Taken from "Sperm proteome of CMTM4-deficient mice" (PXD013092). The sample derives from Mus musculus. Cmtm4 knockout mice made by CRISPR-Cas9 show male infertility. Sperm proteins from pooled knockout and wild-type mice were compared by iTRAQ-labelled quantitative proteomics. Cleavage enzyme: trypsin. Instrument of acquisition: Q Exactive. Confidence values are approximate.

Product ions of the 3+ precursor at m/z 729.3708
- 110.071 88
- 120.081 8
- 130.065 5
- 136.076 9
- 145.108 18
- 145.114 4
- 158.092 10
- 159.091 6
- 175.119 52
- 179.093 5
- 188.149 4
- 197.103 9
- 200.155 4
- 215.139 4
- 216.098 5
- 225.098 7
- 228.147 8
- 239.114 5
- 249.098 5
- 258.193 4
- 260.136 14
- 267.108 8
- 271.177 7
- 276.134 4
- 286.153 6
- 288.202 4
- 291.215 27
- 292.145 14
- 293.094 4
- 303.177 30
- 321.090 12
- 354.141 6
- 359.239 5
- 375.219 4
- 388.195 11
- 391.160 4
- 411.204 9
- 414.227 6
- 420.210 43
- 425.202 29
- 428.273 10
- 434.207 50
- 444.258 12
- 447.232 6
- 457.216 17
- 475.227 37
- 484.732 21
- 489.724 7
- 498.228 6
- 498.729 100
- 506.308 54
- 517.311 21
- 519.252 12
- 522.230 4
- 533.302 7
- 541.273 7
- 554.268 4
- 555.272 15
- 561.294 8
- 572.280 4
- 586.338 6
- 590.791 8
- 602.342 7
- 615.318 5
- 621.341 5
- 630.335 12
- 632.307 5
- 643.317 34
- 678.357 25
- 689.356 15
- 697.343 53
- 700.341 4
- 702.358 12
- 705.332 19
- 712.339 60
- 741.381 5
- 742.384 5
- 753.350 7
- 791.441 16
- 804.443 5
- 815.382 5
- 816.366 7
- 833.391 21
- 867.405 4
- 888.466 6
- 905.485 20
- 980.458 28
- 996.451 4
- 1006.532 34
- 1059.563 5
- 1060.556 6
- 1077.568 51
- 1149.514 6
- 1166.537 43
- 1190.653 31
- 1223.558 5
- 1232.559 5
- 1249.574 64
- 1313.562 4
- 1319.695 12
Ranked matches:
- [+144.1021]-DQSPASHEIATNLGDFALR, 70%
- [+144.1021]-DQSPASHEIATNLGDFAIR, 30%
Neutral mass: 2185.091 Da
Identified fragments for the leading candidate: 110.07 -> imm(H) | 120.08 -> imm(F) | 145.11 -> cleaved tag | 158.09 -> y(1)-17 | 175.12 -> y(1) | 197.10 -> internal SH-28 | 216.10 -> internal QS | 225.10 -> internal SH | 239.11 -> internal HE-28 | 249.10 -> internal HE-18 | 260.14 -> b(1) | 267.11 -> internal HE | 271.18 -> y(2)-17 | 288.20 -> y(2) | 354.14 -> internal SHE | 359.24 -> y(3) | 388.20 -> b(2) | 391.16 -> internal GDFA | 425.20 -> b(7)-18^2 | 434.21 -> b(7)^2 | 447.23 -> a(3) | 457.22 -> b(3)-18 | 475.23 -> b(3) | 489.72 -> b(8)-18^2 | 498.73 -> b(8)^2 | 506.31 -> y(4) | 522.23 -> internal PASHE | 554.27 -> b(4)-18 | 555.27 -> b(9)^2 | 572.28 -> b(4) | 590.79 -> b(10)^2 | 615.32 -> a(5) | 621.34 -> y(5) | 632.31 -> b(11)-18^2 | 643.32 -> b(5) | 678.36 -> y(6) | 712.34 -> b(6)-18 | 791.44 -> y(7) | 867.41 -> b(7) | 888.47 -> y(8)-17 | 905.49 -> y(8) | 996.45 -> b(8) | 1006.53 -> y(9) | 1059.56 -> y(10)-18 | 1077.57 -> y(10) | 1190.65 -> y(11) | 1319.70 -> y(12)